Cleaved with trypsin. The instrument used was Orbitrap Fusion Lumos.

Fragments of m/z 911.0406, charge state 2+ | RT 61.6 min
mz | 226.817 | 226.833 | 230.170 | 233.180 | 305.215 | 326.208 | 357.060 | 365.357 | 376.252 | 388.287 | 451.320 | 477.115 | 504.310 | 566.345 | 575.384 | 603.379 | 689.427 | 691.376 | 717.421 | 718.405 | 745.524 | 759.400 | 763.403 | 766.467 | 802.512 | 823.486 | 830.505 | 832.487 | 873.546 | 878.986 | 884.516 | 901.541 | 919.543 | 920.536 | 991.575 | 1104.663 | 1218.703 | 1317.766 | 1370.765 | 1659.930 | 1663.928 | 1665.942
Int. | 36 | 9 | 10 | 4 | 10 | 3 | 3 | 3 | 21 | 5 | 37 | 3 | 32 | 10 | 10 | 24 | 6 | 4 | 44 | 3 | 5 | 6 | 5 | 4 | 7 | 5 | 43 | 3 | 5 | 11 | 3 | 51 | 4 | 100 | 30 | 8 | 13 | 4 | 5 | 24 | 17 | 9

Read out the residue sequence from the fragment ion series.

The neutral mass of the precursor (m/z 911.0406, 2+) is 1820.067 Da.

Starting from water plus a proton (19.018), the y series reads from the C-terminus:
y1 451.320: +432.302 = K(+304.21)
y2 566.345: +115.025 = D
y4 766.467: +200.122 = a gap, perhaps L/I + S, or T + V
y5 823.486: +57.019 = G
y6 920.536: +97.050 = P
y7 991.575: +71.039 = A
y8 1104.663: +113.088 = L/I
y9 1218.703: +114.040 = N
y10 1317.766: +99.063 = V
From the last y ion to the whole peptide (MH+): 503.31 = a gap, perhaps A + Q, after taking off the terminal +304.21

The b ladder begins at 1.007 (a proton) and is read from the N-terminus:
b1 376.252: +375.245 = A with the terminal +304.21
b2 504.310: +128.058 = Q
b3 603.379: +99.069 = V
b4 717.421: +114.042 = N
b5 830.505: +113.084 = L/I
b6 901.541: +71.036 = A
b? 1370.765: +469.224 = a gap, not read here
Step from the final b ion to the whole peptide (MH+ - H2O): 432.30 = K(+304.21)

Combined: [+304.2071]-AQVNLAPG(200.122 Da)DK[+304.2071]. These steps give only the mass of each gap. Each L may be isoleucine.

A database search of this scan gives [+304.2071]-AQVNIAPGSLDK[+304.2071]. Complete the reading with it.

- SL: calculated 200.116, observed 200.122
Peptide mass: 1820.065 Da (calculated).

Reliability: firm
Peaks accounted for:
tag ion	305.22
b1	376.25
y1	451.32
b2	504.31
y2	566.35
a3	575.38
b3	603.38
a4	689.43
b4	717.42
y4	766.47
a5	802.51
y5	823.49
b5	830.51
a6	873.55
b6-NH3	884.52
b6	901.54
y6	920.54
y7	991.58
y8	1104.66
y9	1218.70
y10	1317.77
b11	1370.77